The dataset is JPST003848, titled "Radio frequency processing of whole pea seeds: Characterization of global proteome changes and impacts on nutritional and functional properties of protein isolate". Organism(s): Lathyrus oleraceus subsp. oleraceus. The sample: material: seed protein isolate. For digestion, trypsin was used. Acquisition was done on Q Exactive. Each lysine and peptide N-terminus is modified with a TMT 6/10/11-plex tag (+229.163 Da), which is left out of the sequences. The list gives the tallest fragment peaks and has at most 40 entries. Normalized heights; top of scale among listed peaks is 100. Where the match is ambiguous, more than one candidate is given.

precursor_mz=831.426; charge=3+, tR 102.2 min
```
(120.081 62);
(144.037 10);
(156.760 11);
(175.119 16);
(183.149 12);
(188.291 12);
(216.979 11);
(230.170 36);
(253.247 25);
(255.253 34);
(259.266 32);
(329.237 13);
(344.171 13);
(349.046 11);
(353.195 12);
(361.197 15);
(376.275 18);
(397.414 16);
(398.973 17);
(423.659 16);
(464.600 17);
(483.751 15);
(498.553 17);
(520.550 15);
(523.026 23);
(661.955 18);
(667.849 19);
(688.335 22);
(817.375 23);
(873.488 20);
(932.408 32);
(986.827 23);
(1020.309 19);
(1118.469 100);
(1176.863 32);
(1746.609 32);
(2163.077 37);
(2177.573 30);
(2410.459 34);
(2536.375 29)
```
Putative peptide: VEDDEDEGVFALATALNLWR
Reliability: fairly confident
Elemental formula: C108[13C]4H171N26[15N]O37; Calculated monoisotopic mass: 2491.2434 Da
Interpreted peaks:
* 120.08 = immonium F
* 175.12 = y1
* 230.17 = cleaved tag
* 329.24 = b1
* 344.17 = y2-NH3
* 361.20 = y2
* 688.34 = b4
* 817.38 = b5
* 873.49 = y7
* 932.41 = b6
* 1118.47 = b8